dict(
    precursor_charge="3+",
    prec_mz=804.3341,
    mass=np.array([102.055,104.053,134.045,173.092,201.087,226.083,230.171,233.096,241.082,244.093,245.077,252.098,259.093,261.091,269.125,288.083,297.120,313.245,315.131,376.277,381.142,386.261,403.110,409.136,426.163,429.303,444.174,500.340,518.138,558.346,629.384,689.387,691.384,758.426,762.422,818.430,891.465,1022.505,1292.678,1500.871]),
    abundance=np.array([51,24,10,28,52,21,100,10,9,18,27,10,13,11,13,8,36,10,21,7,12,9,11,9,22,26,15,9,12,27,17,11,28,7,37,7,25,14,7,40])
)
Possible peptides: {"ENAEVDGDDDAEEMEAK[TMT6plex]AED": "90%"}
Mods: a TMT 6/10/11-plex tag on K17
Precursor mass error: -0.0 ppm
From protein: Eukaryotic translation initiation factor 2 subunit 1 (EIF2S1, P05198)
Position in protein: 296-315
Order not fixed by the main ion series: E1-N2, V5-E13, K17-E19
Labelled peaks:
| m/z | ion |
|---|---|
| 230.17 | cleaved tag |
| 201.09 | int. AE |
| 102.06 | a1 |
| 762.42 | y5 |
| 297.12 | b3-18 |
| 691.38 | y4 |
| 173.09 | int. AE-28 |
| 245.08 | y2-18 |
| 558.35 | int. EAK[TMT6plex] |
| 429.30 | int. AK[TMT6plex] |
| 891.47 | y6 |
| 104.05 | imm M |
| 426.16 | b4-18 |
| 315.13 | b3 |
| 226.08 | b2-18 |
| 244.09 | b2 |
| 629.38 | int. EAK[TMT6plex]A |
| 444.17 | b4 |
| 1022.51 | y7 |
| 259.09 | int. EE |
| 689.39 | int. MEAK[TMT6plex] |
| 403.11 | int. DGDD |
| 261.09 | int. EM |
| 134.05 | y1 |
| 233.10 | int. EM-28 |
| 241.08 | int. EE-18 |
| 500.34 | int. AK[TMT6plex]A |
| 288.08 | int. DGD |

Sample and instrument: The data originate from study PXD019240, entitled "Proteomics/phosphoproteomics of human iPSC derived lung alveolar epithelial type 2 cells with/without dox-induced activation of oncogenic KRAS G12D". The sample is from Homo sapiens. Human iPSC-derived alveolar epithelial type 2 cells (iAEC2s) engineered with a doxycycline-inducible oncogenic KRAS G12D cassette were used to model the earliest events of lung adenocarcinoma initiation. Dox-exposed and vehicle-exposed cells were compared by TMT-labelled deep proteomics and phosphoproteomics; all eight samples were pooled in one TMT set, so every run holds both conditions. Conditions of this sample: strain: iPSC line with NKX2-1 GFP and SFTPC tdTomato reporters; material: iPSC-derived alveolar epithelial type 2 cells; genotype: doxycycline-inducible KRAS G12D in AAVS1; extract: whole proteome; tmt mix: doxycycline vs vehicle. Proteins were subjected to digestion with trypsin. Spectrometer: Q Exactive HF-X. Charge deconvolution was applied to those fragments whose charge was readable.